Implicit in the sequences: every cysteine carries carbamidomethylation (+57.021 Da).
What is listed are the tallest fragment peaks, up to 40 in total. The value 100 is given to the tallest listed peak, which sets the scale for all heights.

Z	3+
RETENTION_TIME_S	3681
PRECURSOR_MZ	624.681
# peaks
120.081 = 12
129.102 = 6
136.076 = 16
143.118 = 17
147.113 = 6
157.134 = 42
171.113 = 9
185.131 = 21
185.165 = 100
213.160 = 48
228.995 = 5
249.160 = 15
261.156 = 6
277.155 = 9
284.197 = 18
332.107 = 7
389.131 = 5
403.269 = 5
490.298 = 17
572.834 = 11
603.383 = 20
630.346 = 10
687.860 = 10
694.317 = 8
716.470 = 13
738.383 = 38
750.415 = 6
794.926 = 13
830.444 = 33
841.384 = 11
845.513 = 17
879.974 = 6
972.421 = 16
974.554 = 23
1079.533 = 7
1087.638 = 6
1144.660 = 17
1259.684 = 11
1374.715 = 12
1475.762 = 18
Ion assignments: 129.102 y(1)-H2O | 143.118 int VA-CO | 147.113 y(1) | 171.113 int VA | 185.165 a(2) | 213.160 b(2) | 261.156 y(2) | 284.197 b(3) | 332.107 int TDD | 389.131 int TDDG | 403.269 y(3) | 490.298 y(4) | 572.834 y(10)++ | 603.383 y(5) | 630.346 y(11)++ | 687.860 y(12)++ | 738.383 y(13)++ | 794.926 y(14)++ | 830.444 y(15)++ | 845.513 y(7) | 879.974 y(16)++ | 974.554 y(8) | 1087.638 y(9) | 1144.660 y(10) | 1259.684 y(11) | 1374.715 y(12) | 1475.762 y(13)
Assignment: IVAITDDGLEE[Methyl]VLSK[Methyl]NK
Confidence: 0.55
Could also be: another sequence or form (prob. 0.45)
Precursor neutral mass: 1871.021 Da

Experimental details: Recorded for this sample: organism: Metallosphaera javensis; material: whole cells; treatment: none (host monoculture). The peptides come from proteins digested with trypsin. Spectra were acquired by HCD fragmentation; the instrument was Orbitrap Exploris 480.